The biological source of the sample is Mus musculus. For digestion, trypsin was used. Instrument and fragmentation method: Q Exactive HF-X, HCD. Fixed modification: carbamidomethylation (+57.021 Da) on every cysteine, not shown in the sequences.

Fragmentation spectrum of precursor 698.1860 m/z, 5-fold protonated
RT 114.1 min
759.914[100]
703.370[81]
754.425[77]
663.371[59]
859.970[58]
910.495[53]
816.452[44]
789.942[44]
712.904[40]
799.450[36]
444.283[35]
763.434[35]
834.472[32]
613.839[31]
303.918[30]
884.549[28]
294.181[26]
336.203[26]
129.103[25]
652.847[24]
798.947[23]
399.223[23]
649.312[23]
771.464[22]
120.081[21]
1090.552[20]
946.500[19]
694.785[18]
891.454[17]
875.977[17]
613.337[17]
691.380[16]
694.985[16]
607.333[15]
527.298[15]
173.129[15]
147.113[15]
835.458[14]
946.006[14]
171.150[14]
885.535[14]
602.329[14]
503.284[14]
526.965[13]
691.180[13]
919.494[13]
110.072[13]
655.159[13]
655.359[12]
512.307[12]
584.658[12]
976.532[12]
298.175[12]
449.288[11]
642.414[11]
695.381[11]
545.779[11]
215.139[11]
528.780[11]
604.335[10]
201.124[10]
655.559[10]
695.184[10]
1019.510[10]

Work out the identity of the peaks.
immonium H	110.072
immonium F	120.081
y1-H2O	129.103
y1	147.113
a2	171.150
int(VT-CO)	173.129
int(VT)	201.124
int(IT)	215.139
y2	294.181
b3	336.203
b4	449.288
b9^2	528.780
y9^2	545.779
y10^2	602.329
y16^3	607.333
b11^2	613.839
y5	649.312
y11^2	652.847
b12^2	663.371
prec-NH3^5	694.785
prec-NH3^5 13C	694.985
prec-NH3^5 13C2	695.184
prec-NH3^5 13C3	695.381
y12^2	703.370
b13^2	712.904
y21^3	754.425
y13^2	759.914
b14^2	763.434
b15-H2O^2	789.942
b15^2	798.947
b15^2 13C	799.450
y14^2	816.452
b16^2	834.472
y15^2	859.970
b17-H2O^2	875.977
y7	891.454
y16^2	910.495
b8	919.494
y17^2	946.006
y17^2 13C	946.500
b19-NH3^2	976.532
y8	1019.510
y9	1090.552

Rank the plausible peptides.
VVHLLNDQHLGVVTAATSLITTLAQKNPEEFK 99%

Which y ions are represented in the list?
y1, y2, y5, y7, y8, y9, y10, y11, y12, y13, y14, y15, y16, y17 and y21.

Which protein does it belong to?
AP-2 complex subunit alpha-2 (Ap2a2, P17427), residues 192 to 223.

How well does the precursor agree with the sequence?
The computed m/z is 698.1849; the error is therefore +1.5 ppm.